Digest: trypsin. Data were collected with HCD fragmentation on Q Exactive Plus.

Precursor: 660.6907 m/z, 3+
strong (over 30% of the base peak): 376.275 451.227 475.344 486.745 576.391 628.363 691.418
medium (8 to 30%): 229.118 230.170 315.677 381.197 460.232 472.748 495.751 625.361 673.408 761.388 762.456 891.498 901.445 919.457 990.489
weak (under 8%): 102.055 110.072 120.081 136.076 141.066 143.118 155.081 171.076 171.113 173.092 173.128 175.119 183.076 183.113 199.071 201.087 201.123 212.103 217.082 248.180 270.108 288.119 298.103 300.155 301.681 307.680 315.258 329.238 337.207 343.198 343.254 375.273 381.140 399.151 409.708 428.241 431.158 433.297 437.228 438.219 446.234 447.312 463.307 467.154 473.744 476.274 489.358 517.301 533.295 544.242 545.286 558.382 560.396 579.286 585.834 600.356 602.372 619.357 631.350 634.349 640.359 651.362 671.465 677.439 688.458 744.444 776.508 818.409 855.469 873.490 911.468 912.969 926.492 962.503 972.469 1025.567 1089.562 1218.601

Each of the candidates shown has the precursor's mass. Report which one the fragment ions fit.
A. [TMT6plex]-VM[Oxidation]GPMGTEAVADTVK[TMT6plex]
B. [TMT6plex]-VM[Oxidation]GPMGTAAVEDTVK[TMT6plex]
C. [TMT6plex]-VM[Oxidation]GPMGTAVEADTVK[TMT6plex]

C.

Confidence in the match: 98%
Fragment matches: immonium E = 102.06, int. AV-CO = 143.12, int. GP = 155.08, int. AV = 171.11, int. TA = 173.09, int. TV-CO = 173.13, int. EA-H2O = 183.08, int. TV-H2O = 183.11, int. DT-H2O = 199.07, int. EA = 201.09, int. TV = 201.12, int. DT = 217.08, int. VE = 229.12, intact tag = 230.17, int. ADT-H2O = 270.11, int. ADT = 288.12, int. AVE = 300.16, b1 = 329.24, y4-H2O++ = 337.21, y1 = 376.28, y2 = 475.34, b2 = 476.27, b3 = 533.30, y3-H2O = 558.38, y3 = 576.39, y4-H2O = 673.41, y4 = 691.42, y5-H2O = 744.44, b5 = 761.39, y5 = 762.46, b6 = 818.41, y6-H2O = 873.49, y6 = 891.50, b7-H2O = 901.45, b7 = 919.46, b8-CH4SO = 926.49, a8 = 962.50, b8 = 990.49, b9-CH4SO = 1025.57, b9 = 1089.56, b10 = 1218.60